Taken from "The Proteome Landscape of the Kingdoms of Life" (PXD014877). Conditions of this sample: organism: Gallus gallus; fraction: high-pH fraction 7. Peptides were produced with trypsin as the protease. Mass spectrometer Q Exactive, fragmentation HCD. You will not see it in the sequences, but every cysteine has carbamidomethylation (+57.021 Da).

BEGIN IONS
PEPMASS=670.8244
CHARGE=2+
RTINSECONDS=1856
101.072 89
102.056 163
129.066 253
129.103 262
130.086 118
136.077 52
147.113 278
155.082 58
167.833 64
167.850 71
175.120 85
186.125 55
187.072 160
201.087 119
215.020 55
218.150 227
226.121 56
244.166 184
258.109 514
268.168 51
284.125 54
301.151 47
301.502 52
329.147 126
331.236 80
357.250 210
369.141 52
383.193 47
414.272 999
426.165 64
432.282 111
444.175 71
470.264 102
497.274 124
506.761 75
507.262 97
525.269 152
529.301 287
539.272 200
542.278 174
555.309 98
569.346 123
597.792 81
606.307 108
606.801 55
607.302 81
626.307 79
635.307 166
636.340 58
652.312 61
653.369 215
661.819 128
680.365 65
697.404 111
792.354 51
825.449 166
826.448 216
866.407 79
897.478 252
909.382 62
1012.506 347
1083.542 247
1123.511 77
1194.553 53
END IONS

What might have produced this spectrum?
AGEADAEQHTLAK
Confidence: confident

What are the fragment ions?
414.272 -> y(4)-18, 258.109 -> b(3), 1012.506 -> y(9), 147.113 -> y(1), 129.103 -> y(1)-18, 129.066 -> b(2), 897.478 -> y(8), 1083.542 -> y(10), 218.150 -> y(2), 826.448 -> y(7), 542.278 -> y(10)^2, 635.307 -> y(12)^2, 102.056 -> imm E, 187.072 -> internal GE, 661.819 -> prec-18^2, 329.147 -> b(4), 569.346 -> y(5), 201.087 -> internal EA, 130.086 -> y(1)-17, 697.404 -> y(6), 432.282 -> y(4), 101.072 -> a(2), 597.792 -> y(11)-18^2, 607.302 -> y(11)^2 iso1, 331.236 -> y(3), 626.307 -> y(12)-18^2, 1123.511 -> b(11), 506.761 -> y(9)^2, 444.175 -> b(5), 680.365 -> y(6)-17, 426.165 -> b(5)-18, 909.382 -> b(9), 606.801 -> y(11)^2, 1194.553 -> b(12), 301.151 -> a(4)

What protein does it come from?
G2/mitotic-specific cyclin-B2 (CCNB2, P29332, Gallus gallus), residues 280 to 292 (shared; other genes: 1).

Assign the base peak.
At m/z 414.272: y(4)-18, corresponding to the last 4 residues (TLAK), charge 1+ after loss of water.

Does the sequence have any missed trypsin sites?
It has none.

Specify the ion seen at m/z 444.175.
The annotation at m/z 444.175 is b(5), which stands for the first 5 residues (AGEAD), charge 1+.